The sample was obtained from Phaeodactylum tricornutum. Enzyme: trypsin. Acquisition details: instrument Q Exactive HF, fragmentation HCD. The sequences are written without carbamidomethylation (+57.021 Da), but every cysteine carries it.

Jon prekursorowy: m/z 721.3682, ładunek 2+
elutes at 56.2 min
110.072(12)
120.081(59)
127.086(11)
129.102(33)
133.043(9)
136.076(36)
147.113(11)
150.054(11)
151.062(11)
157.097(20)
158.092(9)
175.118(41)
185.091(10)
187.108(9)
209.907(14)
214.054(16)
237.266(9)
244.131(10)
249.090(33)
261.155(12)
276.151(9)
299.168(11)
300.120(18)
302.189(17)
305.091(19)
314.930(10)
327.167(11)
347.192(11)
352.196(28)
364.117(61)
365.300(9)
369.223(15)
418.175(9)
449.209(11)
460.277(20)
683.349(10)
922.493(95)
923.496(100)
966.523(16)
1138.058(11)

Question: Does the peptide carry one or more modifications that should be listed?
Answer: Yes (oxidation on M2).

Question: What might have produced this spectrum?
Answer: TM[Oxidation]DIYTAAVLAEK (99%)

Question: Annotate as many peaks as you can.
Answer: y1-H2O (129.102) | imm Y (136.076) | y1 (147.113) | b2-CH4SO (185.091) | b2 (249.090) | b3-CH4SO (300.120) | y3 (347.192) | b3 (364.117) | y4 (460.277)

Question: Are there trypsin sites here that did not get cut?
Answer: None present.

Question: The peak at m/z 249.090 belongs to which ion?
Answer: The m/z 249.090 peak is b2, meaning the first 2 residues (TM), charge 1+.

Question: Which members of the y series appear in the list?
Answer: y1, y3 and y4.

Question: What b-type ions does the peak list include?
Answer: b2 and b3.